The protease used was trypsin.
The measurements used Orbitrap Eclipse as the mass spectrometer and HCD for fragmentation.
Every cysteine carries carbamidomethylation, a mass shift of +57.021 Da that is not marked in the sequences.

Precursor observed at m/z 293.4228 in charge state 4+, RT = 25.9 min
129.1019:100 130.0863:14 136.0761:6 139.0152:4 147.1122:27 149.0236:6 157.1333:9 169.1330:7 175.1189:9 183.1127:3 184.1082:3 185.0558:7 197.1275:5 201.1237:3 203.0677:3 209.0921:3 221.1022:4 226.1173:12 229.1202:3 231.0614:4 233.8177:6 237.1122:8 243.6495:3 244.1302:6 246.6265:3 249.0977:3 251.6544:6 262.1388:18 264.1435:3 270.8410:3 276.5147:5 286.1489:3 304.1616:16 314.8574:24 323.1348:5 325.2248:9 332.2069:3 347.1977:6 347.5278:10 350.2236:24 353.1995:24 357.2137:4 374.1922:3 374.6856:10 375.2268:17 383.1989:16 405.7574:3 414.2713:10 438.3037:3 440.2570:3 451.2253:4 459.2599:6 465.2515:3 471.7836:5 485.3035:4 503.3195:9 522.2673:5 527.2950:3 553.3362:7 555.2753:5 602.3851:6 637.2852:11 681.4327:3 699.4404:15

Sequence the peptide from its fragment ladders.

Charge 4+ and m/z 293.4228 put the neutral mass of the precursor at 1169.662 Da.

y ions read from the C-terminal end; the starting point is water plus a proton (19.018):
y1 147.1122: +128.0944 = K
y2 262.1388: +115.0266 = D
y3 375.2268: +113.0880 = L/I
y4 503.3195: +128.0927 = K
y5 602.3851: +99.0656 = V
y6 699.4404: +97.0553 = P
Gap from the last y ion to MH+: 471.23 = residues left unassigned

From these steps alone: [gap 471.23]PVKLDK. Read L as L or I.

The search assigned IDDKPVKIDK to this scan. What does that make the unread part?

Gap 471.23 -> IDDK (471.233)
The peptide's calculated mass is 1169.666 Da.

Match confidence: confident, 99%
Annotated peaks:
m/z 147.1122: y1 +K
m/z 262.1388: y2 +D
m/z 375.2268: y3 +I
m/z 503.3195: y4 +K
m/z 602.3851: y5 +V
m/z 699.4404: y6 +P
m/z 350.2236: y6 2+
m/z 233.8177: y6 3+
m/z 414.2713: y7 2+ +K
m/z 276.5147: y7 3+
m/z 471.7836: y8 2+ +D
m/z 314.8574: y8 3+
m/z 353.1995: y9 3+ +D
m/z 229.1202: b2 +ID
m/z 129.1019: y1-H2O
m/z 130.0863: y1-NH3
m/z 244.1302: y2-H2O
m/z 357.2137: y3-H2O
m/z 485.3035: y4-H2O
m/z 243.6495: y4-NH3 2+
m/z 681.4327: y6-H2O
m/z 405.7574: y7-NH3 2+
m/z 201.1237: a2
m/z 169.1330: internal PV-CO
m/z 197.1275: internal PV
m/z 203.0677: internal DD-CO
m/z 231.0614: internal DD
m/z 325.2248: internal KPV
m/z 438.3037: internal PVKI
m/z 553.3362: internal PVKID